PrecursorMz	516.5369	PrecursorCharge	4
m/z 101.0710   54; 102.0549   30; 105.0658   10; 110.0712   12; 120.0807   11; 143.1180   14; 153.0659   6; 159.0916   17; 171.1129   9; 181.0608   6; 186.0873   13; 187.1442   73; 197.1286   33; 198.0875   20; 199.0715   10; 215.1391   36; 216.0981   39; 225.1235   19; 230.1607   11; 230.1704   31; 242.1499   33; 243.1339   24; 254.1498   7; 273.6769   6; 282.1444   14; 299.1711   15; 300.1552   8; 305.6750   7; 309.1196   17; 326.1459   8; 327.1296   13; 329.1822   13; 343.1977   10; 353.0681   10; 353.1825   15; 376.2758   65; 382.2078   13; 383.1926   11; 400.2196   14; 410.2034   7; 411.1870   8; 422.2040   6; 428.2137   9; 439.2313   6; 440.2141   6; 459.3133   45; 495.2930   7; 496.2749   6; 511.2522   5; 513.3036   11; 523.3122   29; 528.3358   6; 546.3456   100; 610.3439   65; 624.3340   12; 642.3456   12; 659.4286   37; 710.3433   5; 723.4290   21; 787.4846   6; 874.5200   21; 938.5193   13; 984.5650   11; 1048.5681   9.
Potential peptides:
* TLQGLEIELQSQLSM(+15.99)K(+229.16) (prob. 0.75)
* TIQGLEIELQSQLSM(+15.99)K(+229.16) (prob. 0.20)
Identified fragments (top candidate):
mz,ion
101.0710,immonium Q
102.0549,immonium E
187.1442,a2
197.1286,b2-H2O
215.1391,b2
230.1704,intact tag
273.6769,y3-CH4SO++
282.1444,int. GLE-H2O
299.1711,int. LQG
300.1552,int. GLE
305.6750,y3++
329.1822,int. LQS
343.1977,b3
376.2758,y1
382.2078,b4-H2O
383.1926,b4-NH3
400.2196,b4
428.2137,int. QGLE
459.3133,y2-CH4SO
495.2930,b5-H2O
496.2749,b5-NH3
513.3036,b5
523.3122,y2
546.3456,y3-CH4SO
610.3439,y3
624.3340,b6-H2O
642.3456,b6
659.4286,y4-CH4SO
723.4290,y4
787.4846,y5-CH4SO
874.5200,y6-CH4SO
938.5193,y6
1048.5681,y7-H2O

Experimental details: The material is from Homo sapiens. The enzyme used for digestion was trypsin. Acquisition was done on Q Exactive HF-X. Fragment peaks have been charge-reduced to 1+ wherever their charge could be determined.